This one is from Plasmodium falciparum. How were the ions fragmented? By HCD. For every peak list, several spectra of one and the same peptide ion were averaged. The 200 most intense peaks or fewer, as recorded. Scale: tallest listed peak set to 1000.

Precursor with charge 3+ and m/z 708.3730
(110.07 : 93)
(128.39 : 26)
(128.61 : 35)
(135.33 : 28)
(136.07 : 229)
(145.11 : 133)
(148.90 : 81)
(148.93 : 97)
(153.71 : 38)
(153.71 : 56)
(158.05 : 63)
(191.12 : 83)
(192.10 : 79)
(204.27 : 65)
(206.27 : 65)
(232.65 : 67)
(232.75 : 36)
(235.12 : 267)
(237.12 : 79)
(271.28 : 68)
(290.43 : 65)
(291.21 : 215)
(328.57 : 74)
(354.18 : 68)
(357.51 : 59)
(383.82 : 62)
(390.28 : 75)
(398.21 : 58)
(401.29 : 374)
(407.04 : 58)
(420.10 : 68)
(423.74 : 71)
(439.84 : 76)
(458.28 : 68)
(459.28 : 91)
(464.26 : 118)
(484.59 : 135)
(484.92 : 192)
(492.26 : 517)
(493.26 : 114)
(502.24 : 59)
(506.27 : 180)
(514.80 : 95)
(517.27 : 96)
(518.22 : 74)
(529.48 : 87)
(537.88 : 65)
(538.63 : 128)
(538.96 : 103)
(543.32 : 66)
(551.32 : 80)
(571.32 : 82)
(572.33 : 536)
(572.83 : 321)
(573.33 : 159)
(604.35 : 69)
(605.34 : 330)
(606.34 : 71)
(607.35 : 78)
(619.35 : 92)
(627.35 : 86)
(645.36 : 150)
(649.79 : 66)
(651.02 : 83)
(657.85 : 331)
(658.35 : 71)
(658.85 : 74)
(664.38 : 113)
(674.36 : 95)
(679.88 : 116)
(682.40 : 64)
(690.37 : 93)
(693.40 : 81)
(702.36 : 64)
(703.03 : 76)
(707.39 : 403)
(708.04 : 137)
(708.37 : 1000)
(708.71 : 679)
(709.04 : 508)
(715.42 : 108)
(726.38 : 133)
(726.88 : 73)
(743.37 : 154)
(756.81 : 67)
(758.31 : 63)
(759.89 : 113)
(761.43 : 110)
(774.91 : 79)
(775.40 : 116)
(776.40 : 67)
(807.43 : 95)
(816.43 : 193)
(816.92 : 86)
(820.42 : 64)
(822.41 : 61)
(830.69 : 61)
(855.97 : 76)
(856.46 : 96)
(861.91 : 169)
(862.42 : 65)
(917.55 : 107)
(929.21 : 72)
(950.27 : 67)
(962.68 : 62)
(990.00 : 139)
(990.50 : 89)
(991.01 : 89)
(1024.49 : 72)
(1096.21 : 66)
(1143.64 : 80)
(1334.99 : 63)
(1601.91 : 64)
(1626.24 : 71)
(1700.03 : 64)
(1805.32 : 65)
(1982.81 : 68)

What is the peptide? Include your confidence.
1. [iTRAQ4plex]-AFELC[Carbamidomethyl]SQPEK[iTRAQ4plex]EDIIR	99%

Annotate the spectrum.
m/z 145.11: whole tag
m/z 401.29: y3
m/z 459.28: y6++
m/z 464.26: a3
m/z 492.26: b3
m/z 493.26: b3 M+1
m/z 514.80: y7-H2O++
m/z 517.27: int K[iTRAQ4plex]ED
m/z 572.33: y8++
m/z 572.83: y8++ M+1
m/z 573.33: y8++ M+2
m/z 605.34: b4
m/z 606.34: b4 M+1
m/z 627.35: y5-H2O
m/z 645.36: y5
m/z 679.88: y10++
m/z 702.36: precursor-H2O+++
m/z 708.37: precursor+++
m/z 708.71: precursor+++ M+1
m/z 709.04: precursor+++ M+2
m/z 743.37: int PEK[iTRAQ4plex]ED
m/z 759.89: y11++
m/z 807.43: y12-H2O++
m/z 816.43: y12++
m/z 816.92: y12++ M+1
m/z 856.46: int PEK[iTRAQ4plex]EDI
m/z 861.91: b12++
m/z 862.42: b12++ M+1
m/z 917.55: y6
m/z 1143.64: y8

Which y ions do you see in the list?
y3, y5, y6, y8, y10, y11 and y12.

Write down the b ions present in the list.
b3, b4 and b12.

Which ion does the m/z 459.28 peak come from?
Peak at m/z 459.28, assigned y6++: the last 6 residues (KEDIIR), charge 2+.